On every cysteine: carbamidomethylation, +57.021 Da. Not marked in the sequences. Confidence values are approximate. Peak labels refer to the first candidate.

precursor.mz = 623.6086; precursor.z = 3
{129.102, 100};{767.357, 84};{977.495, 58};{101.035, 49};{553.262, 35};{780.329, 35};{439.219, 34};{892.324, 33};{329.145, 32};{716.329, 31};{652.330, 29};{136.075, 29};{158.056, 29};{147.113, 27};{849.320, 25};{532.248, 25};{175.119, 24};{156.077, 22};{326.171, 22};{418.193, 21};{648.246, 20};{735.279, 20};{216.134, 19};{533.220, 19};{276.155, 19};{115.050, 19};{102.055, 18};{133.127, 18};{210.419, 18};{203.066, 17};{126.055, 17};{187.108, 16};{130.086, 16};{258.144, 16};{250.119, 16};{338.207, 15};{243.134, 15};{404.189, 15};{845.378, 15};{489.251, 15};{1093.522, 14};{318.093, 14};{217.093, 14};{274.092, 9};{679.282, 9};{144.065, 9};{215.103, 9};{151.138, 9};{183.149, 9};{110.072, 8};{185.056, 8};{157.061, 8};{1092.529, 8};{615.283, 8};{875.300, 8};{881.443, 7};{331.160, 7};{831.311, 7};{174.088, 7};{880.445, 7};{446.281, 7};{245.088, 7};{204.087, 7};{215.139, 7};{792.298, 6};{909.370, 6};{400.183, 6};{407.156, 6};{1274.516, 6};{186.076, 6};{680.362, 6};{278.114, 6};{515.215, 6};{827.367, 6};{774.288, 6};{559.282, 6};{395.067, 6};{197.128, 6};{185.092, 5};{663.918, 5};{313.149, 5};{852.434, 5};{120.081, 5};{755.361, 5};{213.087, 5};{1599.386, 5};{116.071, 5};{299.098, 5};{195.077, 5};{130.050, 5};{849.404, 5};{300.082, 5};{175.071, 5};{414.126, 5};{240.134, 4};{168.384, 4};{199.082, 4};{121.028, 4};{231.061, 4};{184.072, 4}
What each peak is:
* 147.113 = y1 +K
* 276.155 = y2 +E
* 439.219 = y3 +Y
* 553.262 = y4 +N
* 652.330 = y5 +V
* 767.357 = y6 +D
* 880.445 = y7 +I
* 977.495 = y8 +P
* 489.251 = y8(2+)
* 1092.529 = y9 +D
* 755.361 = y13(2+)
* 101.035 = b1 +[Carbamyl]-G
* 158.056 = b2 +G
* 245.088 = b3 +S
* 892.324 = b9
* 129.102 = y1-18
* 130.086 = y1-17
* 258.144 = y2-18
* 875.300 = b9-17
* 217.093 = a3
* 300.082 = internal SDD-18
* 313.149 = internal SKD-18
* 318.093 = internal SDD
* 326.171 = internal DPI
* 329.145 = internal DVN
* 331.160 = internal SKD
* 407.156 = internal NYE
* 418.193 = internal DSSK
* 102.055 = immonium E
* 136.075 = immonium Y
* 881.443 = y7+i
Proposed peptide: [Carbamyl]-GGSDDSSKDPIDVNYEK
Certainty: very strong, 99%
PTMs: carbamylation on the N-terminus; Mass error: -1.7 ppm; Matched intensity: 51%; Bond coverage: 13 of 16; Organism: Homo sapiens; Precursor neutral mass: 1867.804 Da

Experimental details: Material from Homo sapiens was analysed. Experimental condition: material: T lymphocyte nuclei; extract: TiO2 phosphopeptide enrichment; silac mix: resting vs IL-2 stimulated 5 min. The sample was digested using trypsin. Tandem mass spectra were obtained by HCD.